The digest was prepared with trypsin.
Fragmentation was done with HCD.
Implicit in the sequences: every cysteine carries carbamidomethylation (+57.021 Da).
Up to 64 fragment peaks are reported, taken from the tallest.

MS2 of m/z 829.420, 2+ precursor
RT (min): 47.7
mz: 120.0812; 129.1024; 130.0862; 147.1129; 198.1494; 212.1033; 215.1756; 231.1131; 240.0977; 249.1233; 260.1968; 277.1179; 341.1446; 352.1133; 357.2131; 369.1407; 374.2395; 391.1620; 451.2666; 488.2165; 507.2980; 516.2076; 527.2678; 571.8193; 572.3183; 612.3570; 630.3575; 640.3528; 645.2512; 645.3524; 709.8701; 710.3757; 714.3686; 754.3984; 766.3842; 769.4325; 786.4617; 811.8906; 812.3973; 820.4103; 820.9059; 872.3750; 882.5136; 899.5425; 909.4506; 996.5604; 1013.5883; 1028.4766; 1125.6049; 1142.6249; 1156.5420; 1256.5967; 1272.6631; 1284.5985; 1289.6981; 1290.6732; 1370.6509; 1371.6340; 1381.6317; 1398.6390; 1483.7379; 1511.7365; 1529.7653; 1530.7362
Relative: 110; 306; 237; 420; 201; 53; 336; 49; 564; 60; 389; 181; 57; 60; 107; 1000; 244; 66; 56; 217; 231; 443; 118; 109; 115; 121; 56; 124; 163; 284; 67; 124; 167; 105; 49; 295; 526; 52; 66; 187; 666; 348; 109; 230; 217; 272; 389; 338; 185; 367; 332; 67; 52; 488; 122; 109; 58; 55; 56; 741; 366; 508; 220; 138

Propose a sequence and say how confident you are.
[Gln->pyro-Glu]-QQEFENIRQQNLK, probability 99%

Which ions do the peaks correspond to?
y1+ 147.1129 | y2+ 260.1968 | y3+ 374.2395 | y5+ 630.3575 | y6+ 786.4617 | y7+ 899.5425 | y8+ 1013.5883 | y8++ 507.2980 | y9+ 1142.6249 | y9++ 571.8193 | y10+ 1289.6981 | y10++ 645.3524 | y11++ 709.8701 | b2+ 240.0977 | b3+ 369.1407 | b4+ 516.2076 | b5+ 645.2512 | b7+ 872.3750 | b8+ 1028.4766 | b9+ 1156.5420 | b10+ 1284.5985 | b11+ 1398.6390 | b12+ 1511.7365 | y1-H2O+ 129.1024 | y1-NH3+ 130.0862 | y3-NH3+ 357.2131 | y6-NH3+ 769.4325 | y7-NH3+ 882.5136 | y8-NH3+ 996.5604 | y9-NH3+ 1125.6049 | y10-NH3+ 1272.6631 | y12-NH3+ 1529.7653 | b3-NH3+ 352.1133 | a2+ 212.1033 | a3+ 341.1446 | a4+ 488.2165 | a10+ 1256.5967 | a11+ 1370.6509 | a12+ 1483.7379 | precursor-H2O++ 820.4103 | precursor-NH3++ 820.9059 | EF-CO internal 249.1233 | EF internal 277.1179 | FEN internal 391.1620 | RQQN internal 527.2678 | Imm-F 120.0812 | y9++ iso1 572.3183

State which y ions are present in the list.
y1, y2, y3, y5, y6, y7, y8, y9, y10 and y11.

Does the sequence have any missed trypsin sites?
Yes, 1: after R8.

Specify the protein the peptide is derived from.
DNA endonuclease RBBP8 (RBBP8, Q99708), residues 103 to 115.

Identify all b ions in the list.
b2, b3, b4, b5, b7, b8, b9, b10, b11 and b12.